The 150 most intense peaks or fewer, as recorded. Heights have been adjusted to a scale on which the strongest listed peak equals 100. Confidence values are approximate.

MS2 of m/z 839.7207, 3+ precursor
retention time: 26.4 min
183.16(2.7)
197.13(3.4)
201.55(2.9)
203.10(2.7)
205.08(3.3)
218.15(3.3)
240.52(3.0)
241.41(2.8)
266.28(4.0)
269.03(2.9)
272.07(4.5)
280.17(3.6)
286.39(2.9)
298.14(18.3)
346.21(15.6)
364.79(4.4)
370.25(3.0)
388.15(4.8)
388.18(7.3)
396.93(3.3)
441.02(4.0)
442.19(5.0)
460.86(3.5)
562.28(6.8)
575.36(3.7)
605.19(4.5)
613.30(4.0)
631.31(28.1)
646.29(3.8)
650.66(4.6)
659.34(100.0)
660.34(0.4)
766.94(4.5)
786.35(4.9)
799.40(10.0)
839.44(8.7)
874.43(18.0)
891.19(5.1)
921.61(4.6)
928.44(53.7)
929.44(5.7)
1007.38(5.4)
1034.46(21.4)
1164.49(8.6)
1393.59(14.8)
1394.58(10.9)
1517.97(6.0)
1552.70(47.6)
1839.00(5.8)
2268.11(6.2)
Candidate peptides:
1) KNESTAPAEPVTEEC[Carbamidomethyl]SQPSEGAAK - 0.90
Modified residues: carbamidomethylation on C15; Error: +2.6 ppm; Protein: DUF1858 domain-containing protein (FUT82_08660, A0A0B7GPE6); Neutral mass: 2516.140 Da; Residues the ladder does not order: K1-A6, P7-A8, P10-V11, T12-E14, S16-Q17, S19-E20, G21-A22, A23-K24
Explained peaks:
218.15: y2
346.21: y4
562.28: y6
659.34: y7
874.43: y9
1034.46: y10
1393.59: y13
631.31: b6
799.40: b8
928.44: b9
786.35: y15-H2O(2+)
442.19: b4-NH3
613.30: b6-H2O
197.13: int. PV
298.14: int. PAE
660.34: y7 M+1
929.44: b9 M+1
1394.58: y13 M+1

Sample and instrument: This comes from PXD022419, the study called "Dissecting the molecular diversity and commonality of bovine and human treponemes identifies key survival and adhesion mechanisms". Conditions of this sample: organism: Treponema phagedenis; material: cell pellet. Peptides were produced with trypsin as the protease. MS instrument: Q Exactive.